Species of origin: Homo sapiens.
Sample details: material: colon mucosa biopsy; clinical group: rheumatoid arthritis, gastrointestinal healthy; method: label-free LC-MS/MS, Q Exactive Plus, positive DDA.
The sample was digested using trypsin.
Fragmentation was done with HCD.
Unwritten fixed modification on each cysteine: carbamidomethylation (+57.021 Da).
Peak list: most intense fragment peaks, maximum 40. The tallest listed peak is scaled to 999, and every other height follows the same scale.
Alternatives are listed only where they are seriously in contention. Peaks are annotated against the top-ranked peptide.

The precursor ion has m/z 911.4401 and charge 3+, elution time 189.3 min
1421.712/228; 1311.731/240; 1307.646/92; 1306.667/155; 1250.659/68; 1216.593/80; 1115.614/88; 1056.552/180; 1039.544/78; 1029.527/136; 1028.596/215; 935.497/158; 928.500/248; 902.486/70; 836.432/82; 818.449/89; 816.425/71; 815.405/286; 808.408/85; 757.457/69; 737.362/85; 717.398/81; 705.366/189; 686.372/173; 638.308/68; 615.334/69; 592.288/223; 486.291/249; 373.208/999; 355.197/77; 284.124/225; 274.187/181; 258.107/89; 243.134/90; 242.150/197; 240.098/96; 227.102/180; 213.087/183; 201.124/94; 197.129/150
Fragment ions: 201.124 -> int(LS) | 227.102 -> int(PE) | 242.150 -> int(QL) | 243.134 -> int(LE) | 284.124 -> b3-H2O | 355.197 -> y3-H2O | 373.208 -> y3 | 486.291 -> y4 | 615.334 -> y5 | 686.372 -> y6 | 815.405 -> y7 | 928.500 -> y8 | 1056.552 -> y9
Call: ATENCVCILHNLSYQLEAELPEK isolated at M+1, 0.65; else ATENCVCILHN[Deamidated]LSYQLEAELPEK, 0.15; else none of these, 0.20
Source protein: Plakophilin-2 (PKP2, Q99959) | Position in protein: 603-625